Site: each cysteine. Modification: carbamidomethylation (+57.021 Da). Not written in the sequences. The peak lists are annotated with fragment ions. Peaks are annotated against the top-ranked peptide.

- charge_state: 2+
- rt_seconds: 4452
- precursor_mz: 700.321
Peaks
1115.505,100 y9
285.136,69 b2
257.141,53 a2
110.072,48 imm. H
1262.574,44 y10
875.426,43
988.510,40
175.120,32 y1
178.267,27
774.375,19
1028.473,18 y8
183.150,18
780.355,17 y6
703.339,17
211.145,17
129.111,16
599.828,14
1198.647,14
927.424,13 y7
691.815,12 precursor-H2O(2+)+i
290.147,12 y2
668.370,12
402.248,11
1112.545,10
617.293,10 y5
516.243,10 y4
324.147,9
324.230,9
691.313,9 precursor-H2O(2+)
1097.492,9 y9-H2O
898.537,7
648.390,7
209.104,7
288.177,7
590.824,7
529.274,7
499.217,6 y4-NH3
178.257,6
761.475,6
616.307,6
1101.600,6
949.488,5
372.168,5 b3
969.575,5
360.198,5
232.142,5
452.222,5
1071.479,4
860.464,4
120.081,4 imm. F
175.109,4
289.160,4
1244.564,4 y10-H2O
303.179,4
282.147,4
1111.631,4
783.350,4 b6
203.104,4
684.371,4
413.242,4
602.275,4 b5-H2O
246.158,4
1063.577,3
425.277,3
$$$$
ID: HFSTFYTPEDR (very strong)
Mods: none
Elemental formula: C64H86N16O20
Monoisotopic mass: 1398.6204 Da
Intensity explained: 54%
Source protein: histidine kinase (RHE_PE00024, Q2K017)
Species: Rhizobium etli
Precursor neutral mass: 1398.627 Da
Order not shown by the fragments: P8-E9

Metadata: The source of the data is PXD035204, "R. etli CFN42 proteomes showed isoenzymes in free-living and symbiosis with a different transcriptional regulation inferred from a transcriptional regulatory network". This one is from Rhizobium etli CFN 42. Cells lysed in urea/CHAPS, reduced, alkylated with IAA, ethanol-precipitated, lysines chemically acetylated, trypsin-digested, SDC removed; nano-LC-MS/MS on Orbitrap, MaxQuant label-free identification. The sample: strain: CFN42; material: bacteroids from root nodules; setting: symbiosis with Phaseolus vulgaris; time: 18 days post-inoculation. Digested with trypsin. Precursors were fragmented using HCD; instrument: LTQ.